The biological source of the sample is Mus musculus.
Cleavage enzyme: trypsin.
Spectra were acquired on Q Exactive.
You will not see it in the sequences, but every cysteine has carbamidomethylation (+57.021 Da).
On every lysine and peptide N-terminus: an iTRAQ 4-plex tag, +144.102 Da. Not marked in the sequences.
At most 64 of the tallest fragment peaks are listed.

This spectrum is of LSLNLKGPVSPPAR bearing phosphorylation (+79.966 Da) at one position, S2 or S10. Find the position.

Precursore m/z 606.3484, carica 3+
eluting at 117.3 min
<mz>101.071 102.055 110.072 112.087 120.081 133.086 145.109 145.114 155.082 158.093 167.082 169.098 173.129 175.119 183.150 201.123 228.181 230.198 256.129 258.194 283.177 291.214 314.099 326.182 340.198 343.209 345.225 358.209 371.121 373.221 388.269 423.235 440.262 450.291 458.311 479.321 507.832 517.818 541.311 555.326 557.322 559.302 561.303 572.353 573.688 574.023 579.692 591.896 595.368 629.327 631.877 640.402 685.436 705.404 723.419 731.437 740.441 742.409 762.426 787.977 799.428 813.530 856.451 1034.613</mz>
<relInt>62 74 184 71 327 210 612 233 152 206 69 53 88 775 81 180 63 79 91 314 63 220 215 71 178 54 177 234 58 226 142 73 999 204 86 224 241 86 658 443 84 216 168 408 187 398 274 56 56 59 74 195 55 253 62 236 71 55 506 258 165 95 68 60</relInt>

The signal assigned to b_6++ at 479.321, b_7++ at 507.832 and b_4 at 572.353 is compatible with S10 and not with S2. Result: site S10, LSLNLKGPVS(+79.97)PPAR.

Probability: 99%
Peak annotations: 175.119 (y_1), 343.209 (y_3), 440.262 (y_4), 258.194 (b_1), 345.225 (b_2), 458.311 (b_3), 572.353 (b_4), 685.436 (b_5), 479.321 (b_6++), 507.832 (b_7++), 158.093 (y_1-NH3), 326.182 (y_3-NH3), 423.235 (y_4-NH3), 705.404 (y_7-H3PO4), 762.426 (y_8-H3PO4), 517.818 (y_9-H3PO4++), 731.437 (y_13-H3PO4++), 555.326 (b_4-NH3), 640.402 (b_10-H3PO4++), 230.198 (a_1), 573.688 (parent-H3PO4+++), 155.082 (internal GP), 169.098 (internal PA), 173.129 (internal SL-CO), 201.123 (internal SL), 112.087 (immonium R-NH3), 145.109 (intact tag)